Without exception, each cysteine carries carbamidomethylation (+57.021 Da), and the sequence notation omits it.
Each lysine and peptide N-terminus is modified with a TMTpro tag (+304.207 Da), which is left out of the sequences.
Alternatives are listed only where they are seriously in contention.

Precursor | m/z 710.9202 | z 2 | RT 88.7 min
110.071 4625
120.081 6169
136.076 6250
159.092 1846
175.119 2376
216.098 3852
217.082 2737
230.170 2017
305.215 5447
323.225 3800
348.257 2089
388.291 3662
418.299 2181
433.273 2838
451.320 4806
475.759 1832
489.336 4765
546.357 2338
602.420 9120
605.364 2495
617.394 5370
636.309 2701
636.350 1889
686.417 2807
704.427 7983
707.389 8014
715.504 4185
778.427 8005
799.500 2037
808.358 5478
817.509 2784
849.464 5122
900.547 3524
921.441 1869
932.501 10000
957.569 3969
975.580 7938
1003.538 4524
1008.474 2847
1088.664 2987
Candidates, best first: {"QIASLTGLVQS": 0.99}
Molecular formula: C56[13C]7H110N14[15N]2O20; Intensity explained: 33%; Bonds covered: 7 of 10; Neutral mass: 1419.826 Da; Peptide ends: one end was not made by the enzyme; Residues the ladder does not order: T6-G7, V9-S11
Annotated peaks:
110.071 4625 unassigned
120.081 6169 unassigned
136.076 6250 unassigned
159.092 1846 unassigned
175.119 2376 unassigned
216.098 3852 y2-H2O
217.082 2737 y2-NH3
230.170 2017 unassigned
305.215 5447 cleaved tag
323.225 3800 unassigned
348.257 2089 unassigned
388.291 3662 unassigned
418.299 2181 unassigned
433.273 2838 b1
451.320 4806 unassigned
475.759 1832 unassigned
489.336 4765 unassigned
546.357 2338 b2
602.420 9120 unassigned
605.364 2495 unassigned
617.394 5370 b3
636.309 2701 unassigned
636.350 1889 unassigned
686.417 2807 b4-H2O
704.427 7983 b4
707.389 8014 unassigned
715.504 4185 unassigned
778.427 8005 unassigned
799.500 2037 b5-H2O
808.358 5478 unassigned
817.509 2784 b5
849.464 5122 unassigned
900.547 3524 b6-H2O
921.441 1869 unassigned
932.501 10000 unassigned
957.569 3969 b7-H2O
975.580 7938 b7
1003.538 4524 unassigned
1008.474 2847 unassigned
1088.664 2987 b8

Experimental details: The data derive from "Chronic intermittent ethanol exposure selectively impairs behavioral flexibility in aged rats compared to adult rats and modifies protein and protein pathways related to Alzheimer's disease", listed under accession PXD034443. Species of origin: Rattus norvegicus. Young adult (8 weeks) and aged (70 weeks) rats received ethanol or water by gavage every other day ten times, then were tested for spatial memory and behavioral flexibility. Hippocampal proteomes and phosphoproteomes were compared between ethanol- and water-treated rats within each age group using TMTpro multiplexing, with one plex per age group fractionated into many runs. The sample: material: hippocampus; time: aged (70 weeks old at start); tmt mix: ethanol gavage and water gavage rats; fraction: 11. The sample was digested using trypsin. Spectrometer: Q Exactive HF.